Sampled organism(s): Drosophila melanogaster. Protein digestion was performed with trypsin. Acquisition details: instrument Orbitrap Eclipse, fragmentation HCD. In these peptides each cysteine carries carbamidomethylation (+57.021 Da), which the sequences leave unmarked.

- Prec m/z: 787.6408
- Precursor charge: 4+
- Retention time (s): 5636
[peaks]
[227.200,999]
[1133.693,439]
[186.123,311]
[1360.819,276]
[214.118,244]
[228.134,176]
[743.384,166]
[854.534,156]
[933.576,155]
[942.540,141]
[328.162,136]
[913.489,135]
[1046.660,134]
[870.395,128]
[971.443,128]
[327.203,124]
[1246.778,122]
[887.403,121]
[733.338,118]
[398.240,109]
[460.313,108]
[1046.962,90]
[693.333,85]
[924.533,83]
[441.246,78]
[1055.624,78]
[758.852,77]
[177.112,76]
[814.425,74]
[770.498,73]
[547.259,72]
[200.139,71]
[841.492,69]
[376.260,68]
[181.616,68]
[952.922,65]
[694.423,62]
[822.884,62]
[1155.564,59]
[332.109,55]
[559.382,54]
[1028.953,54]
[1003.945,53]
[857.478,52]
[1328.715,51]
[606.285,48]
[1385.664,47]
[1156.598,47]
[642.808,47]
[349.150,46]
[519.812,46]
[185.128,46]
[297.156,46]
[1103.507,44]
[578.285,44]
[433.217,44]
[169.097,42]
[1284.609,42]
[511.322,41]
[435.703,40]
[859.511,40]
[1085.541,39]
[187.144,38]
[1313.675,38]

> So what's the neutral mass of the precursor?
3146.534 Da, the result of (m/z minus 1.00728) times 4.

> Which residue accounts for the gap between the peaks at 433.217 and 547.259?
The gap is 114.042, which matches asparagine (N), residue mass 114.043.

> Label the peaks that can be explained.
433.217: y5 | 547.259: y6 | 733.338: y7 | 870.395: y8 | 435.703: y8^2 | 971.443: y9 | 1155.564: y11 | 578.285: y11^2 | 1284.609: y12 | 642.808: y12^2 | 1385.664: y13 | 693.333: y13^2 | 758.852: y14^2 | 822.884: y15^2 | 887.403: y16^2 | 952.922: y17^2 | 1046.962: y19^2 | 1103.507: y20^2 | 694.423: b6 | 841.492: b7 | 942.540: b8 | 1055.624: b9 | 169.097: b3-NH3^2 | 924.533: b8-H2O

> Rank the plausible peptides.
KPQVLQFTLSTMEQMTEALTHWNSGGGR
Confidence: high, 99%

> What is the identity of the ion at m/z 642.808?
m/z 642.808 = y12^2; the last 12 residues (EALTHWNSGGGR), charge 2+.

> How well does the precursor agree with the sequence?
A theoretical m/z of 787.6392 puts the error at +2.0 ppm.

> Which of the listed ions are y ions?
y5, y6, y7, y8, y9, y11, y12, y13, y14, y15, y16, y17, y19 and y20.

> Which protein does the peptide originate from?
Queuine tRNA-ribosyltransferase accessory subunit 2 (CG3434, Q9VSZ6), residues 56 to 83.